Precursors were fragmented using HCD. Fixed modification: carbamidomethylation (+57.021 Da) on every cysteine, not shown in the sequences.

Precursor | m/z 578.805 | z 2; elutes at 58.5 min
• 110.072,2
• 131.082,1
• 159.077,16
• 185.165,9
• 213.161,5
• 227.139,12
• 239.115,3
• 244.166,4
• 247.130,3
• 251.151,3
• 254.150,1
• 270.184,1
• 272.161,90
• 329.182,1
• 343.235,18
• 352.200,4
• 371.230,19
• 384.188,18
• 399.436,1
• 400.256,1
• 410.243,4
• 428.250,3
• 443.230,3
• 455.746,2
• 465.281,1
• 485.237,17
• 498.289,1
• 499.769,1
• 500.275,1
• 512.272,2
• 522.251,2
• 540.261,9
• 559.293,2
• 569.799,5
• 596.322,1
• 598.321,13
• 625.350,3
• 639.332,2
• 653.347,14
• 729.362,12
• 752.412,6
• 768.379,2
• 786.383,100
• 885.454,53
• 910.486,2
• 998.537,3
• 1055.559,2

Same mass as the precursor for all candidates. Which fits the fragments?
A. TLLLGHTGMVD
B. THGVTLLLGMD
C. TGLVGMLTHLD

C

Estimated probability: 0.99
Peak identities: 110.072 is immonium H, 131.082 is a2+, 159.077 is b2+, 185.165 is int(LV-CO), 213.161 is int(LV), 239.115 is int(TH), 244.166 is a3+, 247.130 is y2+, 251.151 is int(HL), 254.150 is b3-H2O+, 270.184 is int(GLV), 272.161 is b3+, 343.235 is a4+, 352.200 is int(LTH), 371.230 is b4+, 384.188 is y3+, 400.256 is a5+, 410.243 is b5-H2O+, 428.250 is b5+, 443.230 is y8++, 455.746 is b9++, 465.281 is int(LTHL), 485.237 is y4+, 499.769 is y9++, 500.275 is y9++ isotope, 559.293 is b6+, 569.799 is precursor-H2O++, 598.321 is y5+, 729.362 is y6+, 768.379 is y7-H2O+, 786.383 is y7+, 885.454 is y8+, 910.486 is b9+, 998.537 is y9+, 1055.559 is y10+